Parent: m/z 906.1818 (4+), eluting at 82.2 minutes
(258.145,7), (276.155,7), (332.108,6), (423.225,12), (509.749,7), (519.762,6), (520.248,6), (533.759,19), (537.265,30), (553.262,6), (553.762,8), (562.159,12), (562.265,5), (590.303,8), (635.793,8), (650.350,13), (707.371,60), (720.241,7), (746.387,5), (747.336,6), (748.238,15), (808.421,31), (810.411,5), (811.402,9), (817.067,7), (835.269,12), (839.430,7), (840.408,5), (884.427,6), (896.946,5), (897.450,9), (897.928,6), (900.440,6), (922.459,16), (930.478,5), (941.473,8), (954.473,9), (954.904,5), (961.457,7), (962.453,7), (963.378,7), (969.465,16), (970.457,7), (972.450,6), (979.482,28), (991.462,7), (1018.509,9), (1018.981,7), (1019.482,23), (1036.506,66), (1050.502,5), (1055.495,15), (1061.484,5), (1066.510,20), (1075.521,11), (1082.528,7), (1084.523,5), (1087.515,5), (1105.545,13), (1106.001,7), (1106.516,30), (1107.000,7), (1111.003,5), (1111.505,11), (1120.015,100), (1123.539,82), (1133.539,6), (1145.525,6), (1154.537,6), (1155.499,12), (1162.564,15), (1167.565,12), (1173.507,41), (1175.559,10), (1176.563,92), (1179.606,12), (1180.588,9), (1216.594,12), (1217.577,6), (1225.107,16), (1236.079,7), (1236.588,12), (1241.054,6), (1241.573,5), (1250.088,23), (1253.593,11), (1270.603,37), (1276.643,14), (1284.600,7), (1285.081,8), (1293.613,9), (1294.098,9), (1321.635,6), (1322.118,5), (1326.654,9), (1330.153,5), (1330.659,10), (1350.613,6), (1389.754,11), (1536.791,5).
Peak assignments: b19++ at 1120.015, b20++ at 1176.563, y11+ at 1123.539, y10+ at 1036.506, y6+ at 707.371, b10+ at 1173.507, y12+ at 1270.603, y7+ at 808.421, y4+ at 537.265, y11-NH3+ at 1106.516, y9+ at 979.482, b21++ at 1250.088, y10-NH3+ at 1019.482, y22++ at 1225.107, y8+ at 922.459, b18++ at 1055.495, b6+ at 748.238, y5+ at 650.350, y11-H2O+ at 1105.545, b10-H2O+ at 1155.499, b7+ at 835.269, b20-H2O++ at 1167.565, y22-NH3++ at 1216.594, b5+ at 562.159, y3+ at 423.225, b19-NH3++ at 1111.505, y12-NH3+ at 1253.593, y19-H2O++ at 1075.521, y24++ iso1 at 1330.659, b22++ at 1293.613, y10-H2O+ at 1018.509, y11-NH3++ at 553.762, b11++ at 635.793, b22-NH3++ at 1285.081, y9-NH3+ at 962.453, b8+ at 963.378, y9-H2O+ at 961.457, y2-H2O+ at 258.145, b17++ at 991.462, b22-H2O++ at 1284.600, y22+++ at 817.067, y2+ at 276.155, y10-H2O++ at 509.749, b3+ at 332.108, b24++ at 1350.613, y11-H2O++ at 553.262, y24-NH3++ at 1321.635, y31++++ at 884.427, b26+++ at 972.450, y4-NH3+ at 520.248, b21-NH3++ at 1241.573, y24++ at 1330.153, y11++ at 562.265, b19-H2O++ at 1111.003, y19++ at 1084.523, b23++ at 1322.118
First choice: SDEDDWSKPLPPSERLEQELFSGGNTGINFEK
Probability: 0.99
Alternatives: -
PTMs: none
Elemental formula: C158H237N41O57
Calculated mass: 3620.6907 Da
Mass error: +2.0 ppm
Backbone bonds with an ion: 23 of 31
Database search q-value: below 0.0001
Precursor neutral mass: 3620.698 Da
Stretches of unproven order: D2-E3, P9-L10, P12-S13, E14-E17, E31-K32

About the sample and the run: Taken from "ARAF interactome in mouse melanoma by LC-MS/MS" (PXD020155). The material is from Mus musculus. The digestion used trypsin. Fragment spectra were generated by HCD and measured on Q Exactive HF-X.